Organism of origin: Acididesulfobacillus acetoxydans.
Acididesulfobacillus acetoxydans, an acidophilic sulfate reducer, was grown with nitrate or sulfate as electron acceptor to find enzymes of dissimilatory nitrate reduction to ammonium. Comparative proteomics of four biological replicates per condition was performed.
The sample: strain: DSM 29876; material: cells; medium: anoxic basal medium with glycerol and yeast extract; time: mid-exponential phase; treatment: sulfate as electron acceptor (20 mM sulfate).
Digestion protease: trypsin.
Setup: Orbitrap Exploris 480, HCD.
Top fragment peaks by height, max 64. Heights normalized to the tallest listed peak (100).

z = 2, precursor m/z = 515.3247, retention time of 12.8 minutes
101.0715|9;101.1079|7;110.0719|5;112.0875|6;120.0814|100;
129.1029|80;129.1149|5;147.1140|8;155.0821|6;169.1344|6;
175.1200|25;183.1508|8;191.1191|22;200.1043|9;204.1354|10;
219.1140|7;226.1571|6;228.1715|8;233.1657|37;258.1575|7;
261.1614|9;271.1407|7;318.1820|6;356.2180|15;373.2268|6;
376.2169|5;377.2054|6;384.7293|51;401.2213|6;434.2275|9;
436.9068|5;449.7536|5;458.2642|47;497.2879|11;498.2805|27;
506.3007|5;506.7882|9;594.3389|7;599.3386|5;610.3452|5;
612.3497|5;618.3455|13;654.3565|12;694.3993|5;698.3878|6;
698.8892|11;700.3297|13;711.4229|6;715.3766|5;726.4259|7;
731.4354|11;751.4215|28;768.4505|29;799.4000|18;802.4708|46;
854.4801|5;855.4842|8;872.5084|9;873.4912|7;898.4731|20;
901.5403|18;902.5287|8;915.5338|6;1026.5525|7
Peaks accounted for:
101.11: a1+
129.10: y1-H2O+
147.11: y1+
204.14: y2+
228.17: b2+
233.17: b5-H2O++
434.23: y4+
618.35: y6+
731.44: y7+
802.47: y8+
901.54: y9+
Candidate peptides:
* KVALALTEGK (confidence 99%)
PTMs: none; Formula: C46H84N12O14; Monoisotopic mass: 1028.6230 Da; Bonds covered: 7 of 9; Organism: Acididesulfobacillus acetoxydans; Stretches of unproven order: A5-L6, T7-E8
Looks chimeric with: FAQAVKVVADHTEK, 3+, precursor 514.95. Ions: b2+ 219.11, y3+ 377.21, y6+ 700.33, y7+ 799.40, y8+ 898.47